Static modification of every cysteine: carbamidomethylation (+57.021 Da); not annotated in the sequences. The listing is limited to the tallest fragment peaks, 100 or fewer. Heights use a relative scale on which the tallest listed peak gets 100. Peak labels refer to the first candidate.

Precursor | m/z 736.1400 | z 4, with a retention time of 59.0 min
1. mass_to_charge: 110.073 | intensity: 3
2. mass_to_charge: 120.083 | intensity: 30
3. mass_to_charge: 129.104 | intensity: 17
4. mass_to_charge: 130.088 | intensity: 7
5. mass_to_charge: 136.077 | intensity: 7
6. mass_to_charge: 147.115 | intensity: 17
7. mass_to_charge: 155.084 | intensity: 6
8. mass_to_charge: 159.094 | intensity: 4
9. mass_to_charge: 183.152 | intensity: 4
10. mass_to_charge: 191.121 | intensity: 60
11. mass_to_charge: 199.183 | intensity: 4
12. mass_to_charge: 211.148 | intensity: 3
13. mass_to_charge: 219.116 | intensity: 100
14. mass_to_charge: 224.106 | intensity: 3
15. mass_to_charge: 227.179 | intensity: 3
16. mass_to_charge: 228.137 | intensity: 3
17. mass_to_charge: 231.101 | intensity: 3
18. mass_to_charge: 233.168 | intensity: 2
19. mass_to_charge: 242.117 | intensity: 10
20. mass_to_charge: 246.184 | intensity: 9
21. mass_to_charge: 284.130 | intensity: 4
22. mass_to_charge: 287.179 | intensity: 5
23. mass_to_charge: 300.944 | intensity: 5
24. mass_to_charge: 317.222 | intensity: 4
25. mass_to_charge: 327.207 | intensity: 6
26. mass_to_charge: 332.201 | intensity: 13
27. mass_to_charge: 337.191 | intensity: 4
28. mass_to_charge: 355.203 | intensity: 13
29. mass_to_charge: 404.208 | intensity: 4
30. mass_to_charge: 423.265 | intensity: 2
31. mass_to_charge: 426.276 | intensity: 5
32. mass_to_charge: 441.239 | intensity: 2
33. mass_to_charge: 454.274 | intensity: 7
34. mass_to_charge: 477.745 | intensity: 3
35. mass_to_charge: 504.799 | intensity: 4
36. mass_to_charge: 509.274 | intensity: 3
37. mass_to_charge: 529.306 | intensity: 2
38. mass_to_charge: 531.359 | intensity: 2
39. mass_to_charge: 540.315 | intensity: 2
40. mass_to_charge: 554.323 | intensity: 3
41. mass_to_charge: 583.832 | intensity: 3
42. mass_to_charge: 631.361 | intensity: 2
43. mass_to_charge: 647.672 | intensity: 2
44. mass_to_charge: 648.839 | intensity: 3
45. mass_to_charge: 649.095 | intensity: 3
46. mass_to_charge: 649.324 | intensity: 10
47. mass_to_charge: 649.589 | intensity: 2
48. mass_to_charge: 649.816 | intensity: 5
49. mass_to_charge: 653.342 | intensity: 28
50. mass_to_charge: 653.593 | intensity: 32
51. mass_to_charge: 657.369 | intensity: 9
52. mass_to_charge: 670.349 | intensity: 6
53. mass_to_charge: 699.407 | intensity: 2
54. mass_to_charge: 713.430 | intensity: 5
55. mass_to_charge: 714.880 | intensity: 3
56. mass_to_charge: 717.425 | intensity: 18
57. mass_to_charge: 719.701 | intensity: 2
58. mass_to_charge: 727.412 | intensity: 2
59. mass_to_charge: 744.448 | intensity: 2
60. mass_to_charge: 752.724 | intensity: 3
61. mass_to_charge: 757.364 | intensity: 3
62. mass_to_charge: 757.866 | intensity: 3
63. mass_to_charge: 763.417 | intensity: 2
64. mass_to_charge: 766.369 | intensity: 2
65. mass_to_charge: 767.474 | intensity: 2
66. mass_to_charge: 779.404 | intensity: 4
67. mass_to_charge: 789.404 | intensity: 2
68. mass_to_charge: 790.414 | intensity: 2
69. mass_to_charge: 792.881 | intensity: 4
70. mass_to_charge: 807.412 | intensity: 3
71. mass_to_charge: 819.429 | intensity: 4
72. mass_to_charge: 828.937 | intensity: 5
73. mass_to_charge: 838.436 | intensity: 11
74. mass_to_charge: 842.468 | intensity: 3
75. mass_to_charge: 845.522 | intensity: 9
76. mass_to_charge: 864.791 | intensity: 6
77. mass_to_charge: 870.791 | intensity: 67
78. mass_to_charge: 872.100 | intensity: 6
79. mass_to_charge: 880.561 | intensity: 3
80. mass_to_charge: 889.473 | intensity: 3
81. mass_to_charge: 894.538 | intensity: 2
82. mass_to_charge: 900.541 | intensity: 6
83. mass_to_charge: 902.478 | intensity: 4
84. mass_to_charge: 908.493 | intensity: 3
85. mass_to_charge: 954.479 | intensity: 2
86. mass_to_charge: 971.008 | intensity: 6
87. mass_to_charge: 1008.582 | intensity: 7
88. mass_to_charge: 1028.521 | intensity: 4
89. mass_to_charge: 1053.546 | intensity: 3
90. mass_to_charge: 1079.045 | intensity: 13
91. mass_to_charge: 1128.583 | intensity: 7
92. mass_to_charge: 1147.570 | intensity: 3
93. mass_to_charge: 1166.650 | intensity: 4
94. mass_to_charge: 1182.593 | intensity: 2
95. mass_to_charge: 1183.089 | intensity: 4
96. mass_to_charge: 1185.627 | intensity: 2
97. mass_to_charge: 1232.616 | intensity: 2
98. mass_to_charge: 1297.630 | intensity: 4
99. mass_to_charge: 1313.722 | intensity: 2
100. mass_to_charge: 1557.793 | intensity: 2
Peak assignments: 147.115 is y1 +K, 246.184 is y2 +V, 317.222 is y3 +A, 531.359 is y5 +TL, 717.425 is y7 +GE, 845.522 is y8 +K, 423.265 is y8++, 1008.582 is y9 +Y, 504.799 is y9++, 540.315 is y10++ +A, 1166.650 is y11 +S, 583.832 is y11++, 1313.722 is y12 +F, 657.369 is y12++, 714.880 is y13++ +D, 1557.793 is y14 +E, 779.404 is y14++, 828.937 is y15++ +V, 902.478 is y16++ +F, 971.008 is y17++ +H, 647.672 is y17+++, 1028.521 is y18++ +D, 1079.045 is y19++ +T, 719.701 is y19+++, 1128.583 is y20++ +V, 752.724 is y20+++, 790.414 is y21+++ +L, 819.429 is y22+++ +S, 838.436 is y23+++ +G, 870.791 is y24+++ +P, 653.342 is y24++++, 908.493 is y25+++ +I, 219.116 is b2 +AF, 332.201 is b3 +I, 129.104 is y1-H2O, 130.088 is y1-NH3, 699.407 is y7-H2O, 191.121 is a2, 155.084 is PG internal, 183.152 is IP-CO internal, 211.148 is IP internal, 224.106 is PGS-H2O internal, 231.101 is ET internal, 242.117 is PGS internal, 355.203 is IPGS internal, 454.274 is PGSLV internal, 110.073 is imm H, 120.083 is imm F, 136.077 is imm Y, 653.593 is y24++++ isotope
Candidates, best first:
1. AFIPGSLVTDHFVEDFSAYKGETLAVK: 99%
Mods: none
Molecular formula: C137H205N31O41
Explained intensity: 77%
Species: Brochothrix thermosphacta
Observed mass: 2940.531 Da

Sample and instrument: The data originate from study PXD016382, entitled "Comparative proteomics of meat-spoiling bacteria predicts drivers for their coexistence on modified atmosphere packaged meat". Conditions of this sample: material: bacterial cells; medium: meat simulation medium; time: exponential growth phase. Proteins were proteolysed with trypsin. Run on Q Exactive HF-X, fragmented with HCD.